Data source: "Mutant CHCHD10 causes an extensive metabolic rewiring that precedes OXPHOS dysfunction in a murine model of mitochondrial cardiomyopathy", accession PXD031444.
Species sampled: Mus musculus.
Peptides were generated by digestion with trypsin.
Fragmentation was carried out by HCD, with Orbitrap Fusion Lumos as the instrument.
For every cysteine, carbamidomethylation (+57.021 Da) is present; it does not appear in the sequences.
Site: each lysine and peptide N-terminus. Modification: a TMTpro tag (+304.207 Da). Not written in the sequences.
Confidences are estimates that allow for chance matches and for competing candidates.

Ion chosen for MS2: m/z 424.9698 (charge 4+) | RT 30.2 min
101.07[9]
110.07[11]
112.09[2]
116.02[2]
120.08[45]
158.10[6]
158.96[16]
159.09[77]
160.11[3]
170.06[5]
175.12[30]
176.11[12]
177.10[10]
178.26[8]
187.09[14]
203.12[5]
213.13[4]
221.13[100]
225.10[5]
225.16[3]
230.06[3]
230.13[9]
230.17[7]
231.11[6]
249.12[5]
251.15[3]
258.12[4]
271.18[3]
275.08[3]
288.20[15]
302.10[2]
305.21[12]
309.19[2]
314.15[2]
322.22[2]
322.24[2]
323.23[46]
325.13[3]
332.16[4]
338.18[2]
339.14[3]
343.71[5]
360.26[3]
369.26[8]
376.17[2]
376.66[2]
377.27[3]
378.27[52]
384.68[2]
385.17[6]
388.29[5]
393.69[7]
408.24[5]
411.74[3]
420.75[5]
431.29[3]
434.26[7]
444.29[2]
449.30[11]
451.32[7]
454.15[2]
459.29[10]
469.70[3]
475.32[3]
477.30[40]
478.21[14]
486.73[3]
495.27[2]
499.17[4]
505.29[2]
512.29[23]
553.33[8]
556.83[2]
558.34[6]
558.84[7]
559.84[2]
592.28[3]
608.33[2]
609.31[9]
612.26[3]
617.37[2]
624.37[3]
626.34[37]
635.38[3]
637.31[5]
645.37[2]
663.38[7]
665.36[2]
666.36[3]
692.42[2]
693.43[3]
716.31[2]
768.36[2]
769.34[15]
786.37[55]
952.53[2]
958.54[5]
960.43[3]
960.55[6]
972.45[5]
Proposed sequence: TFTAWCNSHLR
Posterior probability: 0.99
Molecular formula: C69[13C]7H114N20[15N]2O20S; Monoisotopic mass: 1695.8476 Da; Mass error: +1.5 ppm; Intensity explained: 62%; Backbone bonds with an ion: 8 of 10; Order taken from the database: T1-F2, T3-A4
Peaks accounted for:
H immonium: 110.07
R-17 immonium: 112.09
F immonium: 120.08
W immonium: 159.09
y(1): 175.12
y(3)^2: 213.13
int FT-28: 221.13
int SH: 225.10
int AW-28: 230.13
int FT-18: 231.11
int FT: 249.12
int HL: 251.15
int AW: 258.12
y(2)-17: 271.18
int CN: 275.08
y(2): 288.20
whole tag: 305.21
int SHL: 338.18
int NSH: 339.14
a(1): 378.27
y(6)-18^2: 384.68
y(6)-17^2: 385.17
y(6)^2: 393.69
y(3)-17: 408.24
y(7)-17^2: 478.21
y(7)^2: 486.73
y(4)-17: 495.27
int CNSH: 499.17
y(4): 512.29
b(2): 553.33
y(5)-18: 608.33
y(5)-17: 609.31
y(5): 626.34
y(6)-18: 768.36
y(6)-17: 769.34
y(6): 786.37
y(7): 972.45